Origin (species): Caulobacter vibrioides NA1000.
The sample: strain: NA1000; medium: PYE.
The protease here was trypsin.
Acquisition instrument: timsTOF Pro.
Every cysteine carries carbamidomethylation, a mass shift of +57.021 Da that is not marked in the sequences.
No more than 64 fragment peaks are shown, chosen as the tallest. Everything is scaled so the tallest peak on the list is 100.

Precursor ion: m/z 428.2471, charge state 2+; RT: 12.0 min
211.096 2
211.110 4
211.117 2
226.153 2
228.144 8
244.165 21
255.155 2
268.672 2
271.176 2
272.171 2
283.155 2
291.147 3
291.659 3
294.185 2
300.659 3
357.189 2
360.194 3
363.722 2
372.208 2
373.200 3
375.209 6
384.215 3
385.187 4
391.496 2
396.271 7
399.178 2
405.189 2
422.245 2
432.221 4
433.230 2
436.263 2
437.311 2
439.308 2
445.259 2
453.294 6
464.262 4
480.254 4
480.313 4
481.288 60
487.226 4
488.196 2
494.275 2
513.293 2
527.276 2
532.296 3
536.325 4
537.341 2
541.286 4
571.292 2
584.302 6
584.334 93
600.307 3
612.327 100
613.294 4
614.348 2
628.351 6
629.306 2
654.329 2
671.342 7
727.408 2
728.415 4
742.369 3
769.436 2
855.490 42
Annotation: 612.327 (b6) | 584.334 (a6) | 481.288 (b5) | 855.490 (p) | 244.165 (y2) | 228.144 (b2) | 628.351 (y6) | 375.209 (y3) | 453.294 (a5) | 385.187 (PVGM internal) | 464.262 (b5-NH3) | 432.221 (y4) | 384.215 (y7-NH3 2+) | 226.153 (y2-H2O) | 211.117 (b2-NH3)
Proposed sequence: ARPVGMPK
Confidence: very likely
Explained intensity: 73%; Cleavages seen: 4 of 7; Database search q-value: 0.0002; Protein: NAD/NADH-dependent eicosanoid dehydrogenase (CCNA_02095, A0A0H3C864); Protein positions: 11-18; Protein's organism: Caulobacter vibrioides; Measured neutral mass: 854.480 Da